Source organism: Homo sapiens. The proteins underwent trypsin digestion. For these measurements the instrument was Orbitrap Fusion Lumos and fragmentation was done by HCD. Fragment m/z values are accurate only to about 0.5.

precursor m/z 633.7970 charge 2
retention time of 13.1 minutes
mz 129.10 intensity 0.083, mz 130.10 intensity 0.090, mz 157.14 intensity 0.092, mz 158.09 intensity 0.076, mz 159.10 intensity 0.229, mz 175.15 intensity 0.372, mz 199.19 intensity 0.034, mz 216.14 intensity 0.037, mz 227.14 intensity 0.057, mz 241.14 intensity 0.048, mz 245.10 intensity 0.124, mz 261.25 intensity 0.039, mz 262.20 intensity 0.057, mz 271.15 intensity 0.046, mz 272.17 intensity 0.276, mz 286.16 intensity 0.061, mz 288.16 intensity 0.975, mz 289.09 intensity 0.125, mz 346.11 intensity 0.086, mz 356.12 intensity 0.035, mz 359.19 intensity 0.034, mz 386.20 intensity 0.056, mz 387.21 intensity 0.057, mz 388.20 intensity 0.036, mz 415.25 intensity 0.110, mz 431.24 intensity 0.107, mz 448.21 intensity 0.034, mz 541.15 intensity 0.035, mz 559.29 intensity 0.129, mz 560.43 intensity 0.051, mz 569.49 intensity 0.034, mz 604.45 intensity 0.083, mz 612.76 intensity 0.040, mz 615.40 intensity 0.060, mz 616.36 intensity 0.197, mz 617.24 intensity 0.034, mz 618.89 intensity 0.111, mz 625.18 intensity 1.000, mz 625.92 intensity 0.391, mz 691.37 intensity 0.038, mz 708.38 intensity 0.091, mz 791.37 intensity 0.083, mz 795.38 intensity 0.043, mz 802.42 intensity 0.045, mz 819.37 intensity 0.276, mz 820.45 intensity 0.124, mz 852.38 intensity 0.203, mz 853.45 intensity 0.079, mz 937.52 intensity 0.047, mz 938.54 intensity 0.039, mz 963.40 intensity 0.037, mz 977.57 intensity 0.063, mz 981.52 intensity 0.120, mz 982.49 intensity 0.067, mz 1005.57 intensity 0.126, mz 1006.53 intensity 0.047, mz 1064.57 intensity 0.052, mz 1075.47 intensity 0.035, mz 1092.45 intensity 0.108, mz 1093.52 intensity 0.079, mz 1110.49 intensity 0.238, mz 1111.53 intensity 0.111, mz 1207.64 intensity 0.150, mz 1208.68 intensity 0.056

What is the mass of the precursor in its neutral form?
1265.579 Da; that is (m/z − 1.00728) times 2.

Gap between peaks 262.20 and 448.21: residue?
The observed gap, 186.01, agrees with the residue mass of tryptophan (W), 186.08.

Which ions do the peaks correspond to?
y1 +R at 175.15 | y2 +S at 262.20 | y3 +W at 448.21 | y5 +PY at 708.38 | y6 +S at 795.38 | y7 +G at 852.38 | y8 +E at 981.52 | y9 +E at 1110.49 | b2 +RE at 286.16 | b3 +E at 415.25 | b5 +GS at 559.29 | b7 +PY at 819.37 | b8 +W at 1005.57 | b9 +S at 1092.45 | y1-H2O at 157.14 | y2-NH3 at 245.10 | y3-NH3 at 431.24 | y5-NH3 at 691.37 | y8-H2O at 963.40 | b7-NH3 at 802.42 | b9-NH3 at 1075.47 | a1 at 129.10 | a3 at 387.21 | a7 at 791.37 | a8 at 977.57 | a9 at 1064.57 | precursor-H2O^2+ at 625.18 | imm W at 159.10 | b5 isotope at 560.43 | b7 isotope at 820.45 | y7 isotope at 853.45 | y8 isotope at 982.49 | b8 isotope at 1006.53 | y9 isotope at 1111.53

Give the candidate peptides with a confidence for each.
REEGSPYWSR
Confidence: confident, 99%

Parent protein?
Titin (TTN, Q8WZ42), residues 16565 to 16574.